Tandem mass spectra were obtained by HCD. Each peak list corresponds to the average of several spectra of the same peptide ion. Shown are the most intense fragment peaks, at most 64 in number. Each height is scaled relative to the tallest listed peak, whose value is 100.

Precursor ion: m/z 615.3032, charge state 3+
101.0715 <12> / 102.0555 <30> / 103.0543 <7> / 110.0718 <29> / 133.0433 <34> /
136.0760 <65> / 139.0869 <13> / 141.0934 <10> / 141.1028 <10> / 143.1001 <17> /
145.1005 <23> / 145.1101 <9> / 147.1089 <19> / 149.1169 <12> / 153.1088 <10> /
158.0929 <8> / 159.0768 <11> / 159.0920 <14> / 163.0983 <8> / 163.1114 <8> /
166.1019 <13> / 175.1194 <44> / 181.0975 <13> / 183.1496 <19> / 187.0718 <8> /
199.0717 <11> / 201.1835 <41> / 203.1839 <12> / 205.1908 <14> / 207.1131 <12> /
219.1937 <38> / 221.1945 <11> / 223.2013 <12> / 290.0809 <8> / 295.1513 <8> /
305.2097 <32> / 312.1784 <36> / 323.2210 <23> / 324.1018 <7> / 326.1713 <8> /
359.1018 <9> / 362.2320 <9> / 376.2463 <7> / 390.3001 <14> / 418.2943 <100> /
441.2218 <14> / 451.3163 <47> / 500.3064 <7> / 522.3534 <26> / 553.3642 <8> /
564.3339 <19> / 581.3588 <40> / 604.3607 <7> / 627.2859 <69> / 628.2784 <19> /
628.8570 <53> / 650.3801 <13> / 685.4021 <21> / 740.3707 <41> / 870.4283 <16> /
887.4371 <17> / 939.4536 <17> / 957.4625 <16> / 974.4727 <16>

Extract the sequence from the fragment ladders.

The neutral mass calculated from the precursor m/z 615.3032 and charge 3+ is 1842.888 Da.

y series, read from the C-terminus, starting from water plus a proton (19.018):
y1 175.1194: +156.1016 = R
y2 312.1784: +137.0590 = H
y3 441.2218: +129.0434 = E
y(n) 627.2859: +186.0641 = tentatively W, or A + D, or E + G, order unknown
y(n) 740.3707: +113.0848 = L/I
y(n) 887.4371: +147.0664 = F
y(n) 974.4727: +87.0356 = S
From the final y ion to the full peptide (MH+): 869.42 = a gap, left open

b series, N-terminal end first, starting from the mass of a proton (1.007):
b1 418.2943: +417.2870 = L/I with the terminal +304.21
b2 581.3588: +163.0645 = Y
b4 870.4283: +289.0695 = tentatively C + W, order unknown
b5 957.4625: +87.0342 = S

That gives (+304.21)-LY<gap 289.0695>SFL<gap 186.0641>EHR; these steps do not settle the rest. I and L are not distinguished.

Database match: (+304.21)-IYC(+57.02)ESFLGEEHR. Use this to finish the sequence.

289.0695 = C(+57.02)E (calculated 289.073)
186.0641 = GE (calculated 186.064)
Calculated mass 1842.888 Da; observed 1842.888 Da.

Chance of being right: 99%
Peak assignments:
E immonium	102.06
H immonium	110.07
C(cam) immonium	133.04
Y immonium	136.08
y1-NH3	158.09
internal-GE-CO	159.08
y1	175.12
internal-GE	187.07
internal-C(+57.02)E	290.08
y2-NH3	295.15
cleaved tag	305.21
y2	312.18
internal-YC(+57.02)	324.10
a1	390.30
b1	418.29
y3	441.22
a2	553.36
b2	581.36
y5	627.29
y5 13C	628.28
y6	740.37
b4	870.43
y7	887.44
b5-H2O	939.45
b5	957.46
y8	974.47